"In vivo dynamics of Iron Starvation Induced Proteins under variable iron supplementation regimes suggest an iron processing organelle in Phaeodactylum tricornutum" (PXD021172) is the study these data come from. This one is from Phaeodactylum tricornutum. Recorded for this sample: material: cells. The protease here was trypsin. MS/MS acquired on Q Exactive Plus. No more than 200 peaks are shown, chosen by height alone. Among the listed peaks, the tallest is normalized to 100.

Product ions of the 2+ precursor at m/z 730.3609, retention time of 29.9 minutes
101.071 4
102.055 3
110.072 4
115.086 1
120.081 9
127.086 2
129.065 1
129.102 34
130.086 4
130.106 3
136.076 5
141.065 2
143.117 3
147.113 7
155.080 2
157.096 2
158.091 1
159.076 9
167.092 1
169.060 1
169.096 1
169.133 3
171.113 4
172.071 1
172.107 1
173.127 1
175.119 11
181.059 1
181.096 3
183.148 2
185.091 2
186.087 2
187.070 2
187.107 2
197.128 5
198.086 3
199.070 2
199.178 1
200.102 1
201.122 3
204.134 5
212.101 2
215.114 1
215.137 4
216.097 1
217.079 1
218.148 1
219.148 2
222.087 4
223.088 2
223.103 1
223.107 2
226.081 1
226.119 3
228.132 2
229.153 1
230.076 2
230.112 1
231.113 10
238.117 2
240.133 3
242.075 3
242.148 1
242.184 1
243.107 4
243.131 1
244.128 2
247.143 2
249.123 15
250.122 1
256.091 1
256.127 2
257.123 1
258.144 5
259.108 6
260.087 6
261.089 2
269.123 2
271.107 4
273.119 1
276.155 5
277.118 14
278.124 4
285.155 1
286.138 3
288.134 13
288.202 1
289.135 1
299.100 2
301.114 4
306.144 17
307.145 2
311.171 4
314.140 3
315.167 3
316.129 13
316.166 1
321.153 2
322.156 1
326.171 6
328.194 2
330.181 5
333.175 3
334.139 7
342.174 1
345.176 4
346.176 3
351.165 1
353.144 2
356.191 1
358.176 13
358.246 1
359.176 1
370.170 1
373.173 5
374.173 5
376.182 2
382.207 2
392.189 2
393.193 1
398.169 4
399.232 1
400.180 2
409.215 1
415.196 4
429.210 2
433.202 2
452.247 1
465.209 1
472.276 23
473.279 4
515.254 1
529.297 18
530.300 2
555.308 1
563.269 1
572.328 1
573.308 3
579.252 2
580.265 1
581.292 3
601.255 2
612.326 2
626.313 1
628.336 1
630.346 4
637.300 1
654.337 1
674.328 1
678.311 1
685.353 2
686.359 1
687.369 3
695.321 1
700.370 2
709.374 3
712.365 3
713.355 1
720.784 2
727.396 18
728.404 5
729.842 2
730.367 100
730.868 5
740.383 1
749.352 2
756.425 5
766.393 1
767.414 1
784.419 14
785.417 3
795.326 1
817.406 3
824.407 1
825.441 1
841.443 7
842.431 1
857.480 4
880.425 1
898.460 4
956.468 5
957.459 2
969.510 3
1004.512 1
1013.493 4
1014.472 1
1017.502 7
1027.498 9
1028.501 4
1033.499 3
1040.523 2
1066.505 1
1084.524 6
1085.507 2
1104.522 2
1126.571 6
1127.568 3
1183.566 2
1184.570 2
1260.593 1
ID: [Carbamidomethyl]-EFVADNPGTPVEK
Assignment confidence: 0.50
Next best: E[Carbamidomethyl]FVADNPGTPVEK (0.25); EFVAD[Carbamidomethyl]NPGTPVEK (0.05)
Positional isomers that this scan does not fully resolve.
Ions assigned for the first candidate: y(1)-H2O (129.102) | y(4) (472.276) | y(7) (727.396) | a(2) (306.144) | b(2)-H2O (316.129) | y(10) (1027.498) | a(1) (159.076) | immonium F (120.081) | b(2) (334.139) | y(1) (147.113) | y(8) (841.443) | y(11) (1126.571) | int PVE (326.171) | y(2)-H2O (258.144) | y(7) M+1 (728.404) | y(2) (276.155) | y(9) (956.468) | y(4) M+1 (473.279) | int ADNP (398.169) | y(6) (630.346) | y(1)-NH3 (130.086) | int ADN (301.114) | b(3)-H2O (415.196) | y(10) M+1 (1028.501) | y(11) M+1 (1127.568) | immonium E (102.055) | y(1)-H2O M+1 (130.106) | int VAD (286.138) | int PGTPVE (581.292) | int PGT (256.127) | a(2) M+1 (307.145) | b(3) (433.202) | y(6)-H2O (612.326) | int NPG (269.123) | b(1) (187.070) | b(5)-H2O (601.255) | int VADN (400.180) | int PGT-H2O (238.117) | int PGTPV (452.247) | int NPGT (370.170) | y(5)-H2O (555.308) | y(8)-NH3 (824.407)